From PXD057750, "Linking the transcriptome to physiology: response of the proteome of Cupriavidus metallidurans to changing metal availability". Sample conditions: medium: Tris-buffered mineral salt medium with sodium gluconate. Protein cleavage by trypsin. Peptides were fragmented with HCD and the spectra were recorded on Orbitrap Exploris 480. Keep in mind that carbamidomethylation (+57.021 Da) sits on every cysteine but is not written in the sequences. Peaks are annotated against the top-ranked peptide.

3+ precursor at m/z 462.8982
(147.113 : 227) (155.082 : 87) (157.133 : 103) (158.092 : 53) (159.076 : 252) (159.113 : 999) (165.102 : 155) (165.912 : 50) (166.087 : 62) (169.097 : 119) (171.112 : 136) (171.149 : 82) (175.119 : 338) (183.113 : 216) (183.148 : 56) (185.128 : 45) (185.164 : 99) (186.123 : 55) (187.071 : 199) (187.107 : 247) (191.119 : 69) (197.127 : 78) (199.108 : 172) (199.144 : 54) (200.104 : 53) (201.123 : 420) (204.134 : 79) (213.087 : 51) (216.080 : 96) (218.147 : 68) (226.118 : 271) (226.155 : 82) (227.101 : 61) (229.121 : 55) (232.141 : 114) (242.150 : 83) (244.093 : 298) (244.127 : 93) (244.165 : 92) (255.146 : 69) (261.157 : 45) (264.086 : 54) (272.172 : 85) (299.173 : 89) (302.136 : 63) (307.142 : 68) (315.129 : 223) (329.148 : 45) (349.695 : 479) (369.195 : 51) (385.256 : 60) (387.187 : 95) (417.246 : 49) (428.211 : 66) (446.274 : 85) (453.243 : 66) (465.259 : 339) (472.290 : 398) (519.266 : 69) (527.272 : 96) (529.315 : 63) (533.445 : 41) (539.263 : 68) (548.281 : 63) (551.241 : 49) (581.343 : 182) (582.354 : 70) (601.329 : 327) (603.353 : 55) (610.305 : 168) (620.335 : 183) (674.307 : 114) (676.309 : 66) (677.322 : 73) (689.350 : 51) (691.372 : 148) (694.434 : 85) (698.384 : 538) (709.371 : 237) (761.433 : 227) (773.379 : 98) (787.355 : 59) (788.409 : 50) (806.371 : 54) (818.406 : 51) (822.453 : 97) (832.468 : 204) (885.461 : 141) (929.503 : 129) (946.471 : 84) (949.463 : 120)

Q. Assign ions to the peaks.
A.
- 158.092: y1-NH3
- 159.113: a2
- 169.097: b2-H2O
- 175.119: y1
- 187.107: b2
- 232.141: y2
- 302.136: b3
- 329.148: y6-NH3++
- 369.195: y3
- 387.187: y7++
- 527.272: y5
- 610.305: y6-CH4SO
- 674.307: y6
- 709.371: y7-CH4SO
- 773.379: y7

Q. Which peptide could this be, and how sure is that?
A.
1. SVDAGAIVM[+15.9949]GTHGR, 99%
Likely co-fragmented peptide: EVPESLPR, charge 2, m/z 463.75; its peaks: b2 229.121, y2 272.172, y3 385.256, y4 472.290, y5 601.329, y6 698.384